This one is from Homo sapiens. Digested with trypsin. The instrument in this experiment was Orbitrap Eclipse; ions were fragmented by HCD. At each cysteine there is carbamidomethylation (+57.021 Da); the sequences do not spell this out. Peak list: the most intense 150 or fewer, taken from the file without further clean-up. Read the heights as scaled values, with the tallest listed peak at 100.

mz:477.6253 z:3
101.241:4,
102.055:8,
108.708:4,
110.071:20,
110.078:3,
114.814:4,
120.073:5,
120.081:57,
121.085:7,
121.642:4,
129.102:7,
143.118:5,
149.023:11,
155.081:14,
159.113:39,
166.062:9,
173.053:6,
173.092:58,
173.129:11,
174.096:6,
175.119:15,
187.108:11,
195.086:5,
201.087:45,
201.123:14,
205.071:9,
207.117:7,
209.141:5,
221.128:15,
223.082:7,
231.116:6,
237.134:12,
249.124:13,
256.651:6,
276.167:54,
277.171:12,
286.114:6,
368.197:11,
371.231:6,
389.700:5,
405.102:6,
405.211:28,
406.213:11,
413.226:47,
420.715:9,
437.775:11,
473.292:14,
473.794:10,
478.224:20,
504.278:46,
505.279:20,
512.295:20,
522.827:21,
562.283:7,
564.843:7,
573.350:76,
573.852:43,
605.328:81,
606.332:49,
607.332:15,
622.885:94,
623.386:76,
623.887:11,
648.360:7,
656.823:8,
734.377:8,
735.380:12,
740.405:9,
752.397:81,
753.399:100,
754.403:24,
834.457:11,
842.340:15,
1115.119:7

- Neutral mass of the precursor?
  A neutral mass of 1429.854 Da follows from (m/z − 1.00728) × 3.

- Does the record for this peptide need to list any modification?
  Negative.

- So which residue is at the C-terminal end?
  The residue is arginine (R).

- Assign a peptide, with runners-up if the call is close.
  SVVTVAHLRPVPR [near certain]

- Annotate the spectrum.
  imm(H) 110.071 | a2 159.113 | y1 175.119 | b2 187.108 | internal-VTVA 371.231 | y7++ 437.775 | y8++ 473.292 | y8++ isotope 473.794 | y9++ 522.827 | y10++ 573.350 | y10++ isotope 573.852 | y11++ 622.885 | y11++ isotope 623.386 | y11++ 2nd isotope 623.887
Another precursor seems to contribute: AEFTVETR/2 at m/z 476.74, with b2 201.087 | y2 276.167 | y3 405.211 | y4 504.278 | y5 605.328 | y6 752.397